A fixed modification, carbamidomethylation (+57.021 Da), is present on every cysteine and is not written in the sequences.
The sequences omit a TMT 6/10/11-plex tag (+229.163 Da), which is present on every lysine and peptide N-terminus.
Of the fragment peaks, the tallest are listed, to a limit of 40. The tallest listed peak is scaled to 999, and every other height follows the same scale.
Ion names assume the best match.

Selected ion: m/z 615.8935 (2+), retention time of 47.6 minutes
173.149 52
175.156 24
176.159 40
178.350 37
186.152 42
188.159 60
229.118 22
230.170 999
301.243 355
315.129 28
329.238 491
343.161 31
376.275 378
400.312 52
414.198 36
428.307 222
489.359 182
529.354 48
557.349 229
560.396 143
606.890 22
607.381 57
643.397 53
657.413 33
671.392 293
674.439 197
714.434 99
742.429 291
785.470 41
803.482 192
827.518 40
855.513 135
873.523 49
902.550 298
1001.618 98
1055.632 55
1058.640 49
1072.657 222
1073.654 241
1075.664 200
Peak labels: 376.28: y1, 489.36: y2, 560.40: y3, 674.44: y4, 803.48: y5, 902.55: y6, 329.24: b1, 428.31: b2, 557.35: b3, 671.39: b4, 742.43: b5, 855.51: b6, 657.41: y4-NH3, 785.47: y5-H2O, 301.24: a1, 400.31: a2, 529.35: a3, 643.40: a4, 714.43: a5, 827.52: a6, 606.89: precursor-H2O^2+, 607.38: precursor-NH3^2+, 229.12: internal-VE, 315.13: internal-ENA, 343.16: internal-VEN, 414.20: internal-VENA, 230.17: whole tag
Candidates, best first:
1. VVENALK	99%
Modifications: only the fixed ones
Formula: C50[13C]8H101N11[15N]2O15
Calculated mass: 1229.7749 Da
Precursor mass error: -2.0 ppm
Share of listed intensity explained: 81%
Cleavages seen: 6 of 6
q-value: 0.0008
Order not shown by the fragments: none

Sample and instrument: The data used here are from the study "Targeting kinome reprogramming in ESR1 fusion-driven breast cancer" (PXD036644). Organisms in this study: Homo sapiens and Mus musculus. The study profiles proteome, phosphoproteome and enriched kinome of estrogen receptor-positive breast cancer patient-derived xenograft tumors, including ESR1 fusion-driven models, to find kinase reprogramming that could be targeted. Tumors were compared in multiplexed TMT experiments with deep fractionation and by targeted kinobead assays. Sample conditions: material: patient-derived xenograft tumor; clinical group: ER-positive breast cancer; fraction: 04. The proteins had been digested by trypsin. Instrument = LTQ Orbitrap; fragmentation = HCD.